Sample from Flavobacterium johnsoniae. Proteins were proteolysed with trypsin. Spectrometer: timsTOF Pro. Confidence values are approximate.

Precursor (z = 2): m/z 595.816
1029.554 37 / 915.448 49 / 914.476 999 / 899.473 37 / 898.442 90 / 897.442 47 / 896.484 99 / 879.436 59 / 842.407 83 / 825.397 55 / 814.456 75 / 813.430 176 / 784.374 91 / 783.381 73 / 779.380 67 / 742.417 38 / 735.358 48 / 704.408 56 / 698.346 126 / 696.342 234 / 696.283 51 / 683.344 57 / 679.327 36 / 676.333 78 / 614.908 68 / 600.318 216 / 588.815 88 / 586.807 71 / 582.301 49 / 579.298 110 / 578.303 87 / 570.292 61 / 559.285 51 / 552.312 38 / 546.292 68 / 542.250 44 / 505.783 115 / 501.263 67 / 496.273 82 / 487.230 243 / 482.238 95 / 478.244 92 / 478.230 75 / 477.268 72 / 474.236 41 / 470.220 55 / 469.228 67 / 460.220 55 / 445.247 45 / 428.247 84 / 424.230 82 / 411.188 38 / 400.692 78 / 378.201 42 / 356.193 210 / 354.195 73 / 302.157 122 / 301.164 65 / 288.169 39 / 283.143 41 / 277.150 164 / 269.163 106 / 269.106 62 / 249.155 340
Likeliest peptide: YLTNVLMHSL
Reliability: 0.50
Other possibilities: YLTNVIMHSL [0.50]
Leucine and isoleucine cannot be told apart here.
Peaks accounted for (top candidate):
269.106: MH internal
277.150: b2
356.193: y3
378.201: b3
428.247: LTNV internal
469.228: y4-H2O
474.236: b4-H2O
478.244: b8-NH3²⁺
487.230: y4
582.301: y5-H2O
586.807: precursor-H2O²⁺
600.318: y5
704.408: b6
813.430: y7
897.442: y8-NH3
914.476: y8